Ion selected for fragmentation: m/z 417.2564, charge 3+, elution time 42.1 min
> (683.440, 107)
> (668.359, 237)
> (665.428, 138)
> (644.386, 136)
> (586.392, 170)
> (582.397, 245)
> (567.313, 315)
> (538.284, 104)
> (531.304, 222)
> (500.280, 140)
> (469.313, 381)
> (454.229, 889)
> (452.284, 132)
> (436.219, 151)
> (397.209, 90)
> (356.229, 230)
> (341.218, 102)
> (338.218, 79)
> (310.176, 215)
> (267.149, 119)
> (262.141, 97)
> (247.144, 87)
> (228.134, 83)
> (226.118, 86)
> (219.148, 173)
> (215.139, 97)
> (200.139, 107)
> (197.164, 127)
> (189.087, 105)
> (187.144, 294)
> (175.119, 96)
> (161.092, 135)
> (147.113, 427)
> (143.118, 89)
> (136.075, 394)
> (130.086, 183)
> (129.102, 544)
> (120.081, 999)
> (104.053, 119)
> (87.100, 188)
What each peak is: 147.113 y1+ +K, 310.176 y2+ +Y, 397.209 y3+ +S, 454.229 y4+ +G, 567.313 y5+ +I, 668.359 y6+ +T, 356.229 b3+ +KNI, 469.313 b4+ +L, 582.397 b5+ +L, 683.440 b6+ +T, 129.102 y1-H2O+, 130.086 y1-NH3+, 436.219 y4-H2O+, 226.118 b2-NH3+, 338.218 b3-H2O+, 452.284 b4-NH3+, 665.428 b6-H2O+, 187.144 int. LT-CO, 200.139 int. NI-CO, 215.139 int. LT, 228.134 int. NI, 341.218 int. NIL, 136.075 imm Y
Rank 1: KNILLTIGSYK [99%]
Formula: C58H100N14O16
Calculated mass: 1248.7442 Da
Error: +2.6 ppm
Share of listed intensity explained: 64%
Backbone bonds with an ion: 8 of 10
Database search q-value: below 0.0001
Organism: Homo sapiens
Precursor neutral mass: 1248.747 Da
Stretches of unproven order: K1-I3

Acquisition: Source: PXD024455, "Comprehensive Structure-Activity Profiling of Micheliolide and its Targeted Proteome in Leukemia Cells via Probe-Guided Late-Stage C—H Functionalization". The sample was taken from Homo sapiens. Recorded for this sample: strain: M9-ENL1; material: cell lysate; extract: neutravidin pull-down with biotinylated micheliolide probe. For digestion, trypsin was used. Data were collected with HCD fragmentation on Q Exactive Plus.